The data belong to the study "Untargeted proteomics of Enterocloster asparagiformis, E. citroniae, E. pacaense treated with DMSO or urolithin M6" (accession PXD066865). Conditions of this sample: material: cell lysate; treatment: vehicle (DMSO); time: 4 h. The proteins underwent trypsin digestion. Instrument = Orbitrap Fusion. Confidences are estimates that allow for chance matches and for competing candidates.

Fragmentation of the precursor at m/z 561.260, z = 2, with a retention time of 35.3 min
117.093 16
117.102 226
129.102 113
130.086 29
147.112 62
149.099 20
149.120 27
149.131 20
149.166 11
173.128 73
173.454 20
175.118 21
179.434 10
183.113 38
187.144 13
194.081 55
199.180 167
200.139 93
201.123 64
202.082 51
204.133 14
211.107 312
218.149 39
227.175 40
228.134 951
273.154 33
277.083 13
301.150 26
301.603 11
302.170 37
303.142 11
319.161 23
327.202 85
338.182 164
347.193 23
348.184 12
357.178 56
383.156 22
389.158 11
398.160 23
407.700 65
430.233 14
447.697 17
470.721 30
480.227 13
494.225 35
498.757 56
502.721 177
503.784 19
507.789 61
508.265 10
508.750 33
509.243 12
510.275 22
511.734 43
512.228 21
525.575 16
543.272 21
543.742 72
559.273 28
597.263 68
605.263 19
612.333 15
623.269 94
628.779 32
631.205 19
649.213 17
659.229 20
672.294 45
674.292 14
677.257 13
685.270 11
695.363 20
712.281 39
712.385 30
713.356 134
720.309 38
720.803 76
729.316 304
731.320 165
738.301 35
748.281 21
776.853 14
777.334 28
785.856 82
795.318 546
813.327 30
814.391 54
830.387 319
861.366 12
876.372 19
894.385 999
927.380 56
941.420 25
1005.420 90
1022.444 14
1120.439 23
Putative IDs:
1. VQVGDEM(ox)EAK	99%
Mods: oxidation on M7
Chemical formula: C45H76N12O19S
Monoisotopic mass: 1120.5070 Da
Matched intensity: 60%
Cleavages seen: 9 of 9
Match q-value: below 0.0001
Source protein: 4-hydroxy-3-methylbut-2-enyl diphosphate reductase (ispH, C0D1C6)
Organism: [Clostridium] asparagiforme
Annotated peaks:
* 129.102 = y1-H2O
* 130.086 = y1-NH3
* 147.112 = y1
* 200.139 = a2
* 201.123 = y2-NH3
* 211.107 = b2-NH3
* 218.149 = y2
* 228.134 = b2
* 277.083 = int(EM(ox))
* 327.202 = b3
* 347.193 = y3
* 389.158 = y7-H2O(2+)
* 398.160 = y7(2+)
* 447.697 = y8(2+)
* 494.225 = y4
* 502.721 = y9-H2O(2+)
* 559.273 = y5-CH4SO
* 605.263 = y5-H2O
* 623.269 = y5
* 731.320 = y7-CH4SO
* 738.301 = y6
* 795.318 = y7
* 830.387 = y8-CH4SO
* 876.372 = y8-H2O
* 894.385 = y8
* 1005.420 = y9-NH3
* 1022.444 = y9